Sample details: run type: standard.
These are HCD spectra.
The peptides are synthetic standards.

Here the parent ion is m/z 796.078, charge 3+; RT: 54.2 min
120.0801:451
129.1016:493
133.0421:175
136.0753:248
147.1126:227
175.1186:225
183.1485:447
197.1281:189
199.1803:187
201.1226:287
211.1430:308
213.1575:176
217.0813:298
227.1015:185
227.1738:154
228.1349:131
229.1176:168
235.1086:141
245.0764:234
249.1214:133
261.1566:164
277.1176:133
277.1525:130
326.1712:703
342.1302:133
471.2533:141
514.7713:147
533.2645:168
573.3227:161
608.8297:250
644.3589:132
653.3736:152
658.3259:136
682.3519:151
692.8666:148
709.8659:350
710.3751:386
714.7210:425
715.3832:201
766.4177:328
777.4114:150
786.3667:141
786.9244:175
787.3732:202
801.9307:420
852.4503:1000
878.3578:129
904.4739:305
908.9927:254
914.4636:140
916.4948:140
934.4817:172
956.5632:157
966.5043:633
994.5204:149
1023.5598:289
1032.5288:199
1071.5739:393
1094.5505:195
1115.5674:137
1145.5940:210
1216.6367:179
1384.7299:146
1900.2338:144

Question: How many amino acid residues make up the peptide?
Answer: 22 amino acid residues.

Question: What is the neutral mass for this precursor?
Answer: In daltons, 2385.212, from (m/z − 1.00728) × 3.

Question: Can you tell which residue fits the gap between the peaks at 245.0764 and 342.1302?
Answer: A residue mass of 97.0528, that of proline (P), matches the observed gap of 97.0538.

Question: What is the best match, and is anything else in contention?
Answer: DEPLDITALMAAIQHGHEAVVR
Conf.: very high

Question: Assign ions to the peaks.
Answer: {"y16(2+)": 852.4503, "int(PLD)": 326.1712, "y18(2+)": 966.5043, "y20(3+)": 714.7210, "y15(2+)": 801.9307, "y20(2+)": 1071.5739, "y13(2+)": 709.8659, "y14(2+)": 766.4177, "y8": 904.4739, "a2": 217.0813, "y17(2+)": 908.9927, "y11(2+)": 608.8297, "b2": 245.0764, "y1": 175.1186, "y9": 1032.5288, "y11": 1216.6367, "b3": 342.1302, "y12(2+)": 644.3589}